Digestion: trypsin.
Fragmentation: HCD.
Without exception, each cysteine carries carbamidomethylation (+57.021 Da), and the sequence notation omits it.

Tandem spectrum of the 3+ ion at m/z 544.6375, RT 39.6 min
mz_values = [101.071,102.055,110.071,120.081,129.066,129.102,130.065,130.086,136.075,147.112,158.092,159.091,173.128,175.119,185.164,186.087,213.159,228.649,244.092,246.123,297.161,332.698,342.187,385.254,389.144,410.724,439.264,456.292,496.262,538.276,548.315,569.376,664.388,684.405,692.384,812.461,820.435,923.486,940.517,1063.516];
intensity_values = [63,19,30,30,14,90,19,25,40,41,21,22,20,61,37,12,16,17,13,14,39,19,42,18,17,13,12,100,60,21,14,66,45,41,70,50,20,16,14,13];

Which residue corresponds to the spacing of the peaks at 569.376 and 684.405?
Delta = 115.029; match: aspartate (D) (residue mass 115.027).

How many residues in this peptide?
15 residues long.

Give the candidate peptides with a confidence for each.
NARPGPVQQDLPLAR, confident, 99%

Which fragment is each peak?
immonium Q 101.071, a2 158.092, y1 175.119, b2 186.087, y4^2+ 228.649, int. QD 244.092, b6^2+ 297.161, b3 342.187, b8^2+ 410.724, y4-17 439.264, y4 456.292, b5 496.262, y5 569.376, a7 664.388, y6 684.405, b7 692.384, y7 812.461, b8 820.435, y8-17 923.486, y8 940.517

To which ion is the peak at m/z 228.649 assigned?
The annotation at m/z 228.649 is y4^2+, which stands for the last 4 residues (PLAR), charge 2+.

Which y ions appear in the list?
y1, y4, y5, y6, y7 and y8.